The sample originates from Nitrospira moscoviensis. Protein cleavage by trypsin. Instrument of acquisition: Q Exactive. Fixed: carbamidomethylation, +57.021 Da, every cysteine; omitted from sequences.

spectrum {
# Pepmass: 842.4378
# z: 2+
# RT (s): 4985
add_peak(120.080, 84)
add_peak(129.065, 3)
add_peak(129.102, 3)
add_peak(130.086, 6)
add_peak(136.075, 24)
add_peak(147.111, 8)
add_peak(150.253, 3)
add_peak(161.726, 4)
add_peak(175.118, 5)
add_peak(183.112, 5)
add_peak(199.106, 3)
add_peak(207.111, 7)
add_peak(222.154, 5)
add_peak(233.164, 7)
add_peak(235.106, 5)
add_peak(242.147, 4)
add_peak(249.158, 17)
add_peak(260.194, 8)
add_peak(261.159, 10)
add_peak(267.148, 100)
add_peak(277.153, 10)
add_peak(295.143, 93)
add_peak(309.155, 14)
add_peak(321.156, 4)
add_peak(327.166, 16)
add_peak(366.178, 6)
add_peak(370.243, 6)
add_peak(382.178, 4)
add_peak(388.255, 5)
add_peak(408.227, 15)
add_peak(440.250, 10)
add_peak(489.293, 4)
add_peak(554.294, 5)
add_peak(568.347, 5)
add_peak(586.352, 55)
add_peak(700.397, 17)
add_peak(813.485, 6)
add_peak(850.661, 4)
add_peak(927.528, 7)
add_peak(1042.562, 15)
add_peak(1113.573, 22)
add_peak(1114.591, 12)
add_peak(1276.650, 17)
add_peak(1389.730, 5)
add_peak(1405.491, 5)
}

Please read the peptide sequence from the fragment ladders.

A precursor at m/z 842.4378 with charge 2+ means a neutral mass of 1682.861 Da.

y ladder as read from the C-terminus, with water plus a proton (19.018) as the base:
y1 147.111: +128.093 = K
y2 260.194: +113.083 = L/I
y3 388.255: +128.061 = Q
y4 489.293: +101.038 = T
y5 586.352: +97.059 = P
y6 700.397: +114.045 = N
y7 813.485: +113.088 = L/I
y8 927.528: +114.043 = N
y9 1042.562: +115.034 = D
y11 1276.650: +234.088 = a gap that may be A + Y, or F + S (this step gives no order)
y12 1389.730: +113.080 = L/I
What remains between the final y ion and the whole peptide (MH+)? 294.14 = maybe F + F

b ladder from the N-terminus, baseline proton = 1.007:
b2 295.143: +294.136 = maybe F + F
b3 408.227: +113.084 = L/I

That gives (294.136 Da)L(234.088 Da)DNLNPTQLK; these steps do not settle the rest. Any L could be I.

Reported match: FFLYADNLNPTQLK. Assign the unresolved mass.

- FF: calculated 294.137, observed 294.136
- YA: calculated 234.100, observed 234.088
The whole peptide comes to 1682.867 Da, against 1682.861 measured.

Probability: 99%
What each peak is:
- a2+, 267.148
- b2+, 295.143
- imm(F), 120.080
- y5+, 586.352
- imm(Y), 136.075
- y10+, 1113.573
- internal LY-CO, 249.158
- y11+, 1276.650
- y6+, 700.397
- internal PTQ, 327.166
- b3+, 408.227
- y9+, 1042.562
- internal PTQ-H2O, 309.155
- internal LY, 277.153
- internal PTQL, 440.250
- internal FL, 261.159
- y1+, 147.111
- y2+, 260.194
- y8+, 927.528
- internal FL-CO, 233.164
- internal YA-CO, 207.111
- y3-H2O+, 370.243
- y7+, 813.485
- y1-NH3+, 130.086
- internal YA, 235.106
- y3+, 388.255
- y12+, 1389.730
- y5-H2O+, 568.347
- internal QL, 242.147
- y4+, 489.293
- y1-H2O+, 129.102
- internal PT, 199.106